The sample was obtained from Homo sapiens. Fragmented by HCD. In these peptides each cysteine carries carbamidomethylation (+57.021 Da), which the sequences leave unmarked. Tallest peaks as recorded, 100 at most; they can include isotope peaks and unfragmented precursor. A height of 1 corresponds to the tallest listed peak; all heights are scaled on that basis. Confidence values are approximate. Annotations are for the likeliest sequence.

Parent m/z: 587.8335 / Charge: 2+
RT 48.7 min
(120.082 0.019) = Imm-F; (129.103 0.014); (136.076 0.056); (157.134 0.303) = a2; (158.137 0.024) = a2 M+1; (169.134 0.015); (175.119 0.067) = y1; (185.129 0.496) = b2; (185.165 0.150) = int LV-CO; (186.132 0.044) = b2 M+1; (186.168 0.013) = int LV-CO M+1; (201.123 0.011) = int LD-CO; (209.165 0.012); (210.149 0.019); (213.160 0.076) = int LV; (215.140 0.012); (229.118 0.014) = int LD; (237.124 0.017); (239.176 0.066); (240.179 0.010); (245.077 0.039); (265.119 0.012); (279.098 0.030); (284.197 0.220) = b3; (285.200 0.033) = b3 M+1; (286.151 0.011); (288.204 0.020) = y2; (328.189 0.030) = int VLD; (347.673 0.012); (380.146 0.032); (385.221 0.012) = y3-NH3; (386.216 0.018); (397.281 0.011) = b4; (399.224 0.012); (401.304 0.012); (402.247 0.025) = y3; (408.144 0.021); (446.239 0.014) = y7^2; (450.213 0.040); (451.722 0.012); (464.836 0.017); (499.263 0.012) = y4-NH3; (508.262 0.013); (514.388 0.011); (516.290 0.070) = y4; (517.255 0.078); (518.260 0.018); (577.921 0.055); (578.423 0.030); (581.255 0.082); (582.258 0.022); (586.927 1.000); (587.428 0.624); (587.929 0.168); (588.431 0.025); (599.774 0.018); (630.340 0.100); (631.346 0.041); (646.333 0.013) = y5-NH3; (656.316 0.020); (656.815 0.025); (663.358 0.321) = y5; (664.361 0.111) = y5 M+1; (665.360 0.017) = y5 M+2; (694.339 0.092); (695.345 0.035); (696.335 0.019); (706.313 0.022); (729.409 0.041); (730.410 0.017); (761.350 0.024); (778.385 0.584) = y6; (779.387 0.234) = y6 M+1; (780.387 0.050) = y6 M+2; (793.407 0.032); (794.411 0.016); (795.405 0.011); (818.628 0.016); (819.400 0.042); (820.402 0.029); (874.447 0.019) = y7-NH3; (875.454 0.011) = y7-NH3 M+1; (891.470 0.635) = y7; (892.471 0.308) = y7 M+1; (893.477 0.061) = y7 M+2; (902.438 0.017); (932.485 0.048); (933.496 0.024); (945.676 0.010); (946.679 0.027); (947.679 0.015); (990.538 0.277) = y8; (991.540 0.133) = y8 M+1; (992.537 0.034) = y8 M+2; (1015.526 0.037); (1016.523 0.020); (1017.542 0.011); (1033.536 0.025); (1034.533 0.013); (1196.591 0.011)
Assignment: ALVLDFNNIR 0.99
Mods: none
Monoisotopic mass: 1173.6506 Da
Mass error: +1.6 ppm
Bonds covered: 8 of 9
From protein: Dickkopf-related protein 4 (DKK4, Q9UBT3)
Residues: 18-27
Precursor neutral mass: 1173.652 Da